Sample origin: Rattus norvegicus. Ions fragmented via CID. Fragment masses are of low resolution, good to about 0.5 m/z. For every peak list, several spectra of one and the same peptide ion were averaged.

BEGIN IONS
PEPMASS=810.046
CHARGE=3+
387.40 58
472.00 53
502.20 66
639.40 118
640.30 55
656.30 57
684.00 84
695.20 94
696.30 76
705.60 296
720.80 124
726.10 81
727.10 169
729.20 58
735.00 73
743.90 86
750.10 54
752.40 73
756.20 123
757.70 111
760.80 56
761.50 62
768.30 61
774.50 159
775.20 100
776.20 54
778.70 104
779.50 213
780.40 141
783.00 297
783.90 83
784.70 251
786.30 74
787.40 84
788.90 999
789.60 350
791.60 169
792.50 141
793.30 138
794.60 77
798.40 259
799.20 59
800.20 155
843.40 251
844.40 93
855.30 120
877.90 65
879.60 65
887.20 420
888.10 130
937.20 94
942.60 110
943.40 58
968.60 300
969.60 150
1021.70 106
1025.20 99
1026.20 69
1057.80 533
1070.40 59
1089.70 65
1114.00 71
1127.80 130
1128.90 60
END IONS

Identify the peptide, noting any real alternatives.
1) YSELYHDFTTTQVGM[Oxidation]HDLVR: 99%

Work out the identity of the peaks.
387.40 y3
502.20 y4
639.40 y5
640.30 y5 13C
656.30 b5
684.00 y17^3+
743.90 b12^2+
760.80 y13^2+
768.30 y6-H2O
786.30 y6
843.40 y7
844.40 y7 13C
887.20 y15^2+
942.60 y8
943.40 y8 13C
968.60 y16^2+
1021.70 b17^2+
1025.20 y17^2+
1070.40 y9
1089.70 y18^2+
1127.80 b19^2+

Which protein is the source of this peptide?
Amino acid transporter heavy chain SLC3A1 (Slc3a1, Q64319), residues 340 to 359.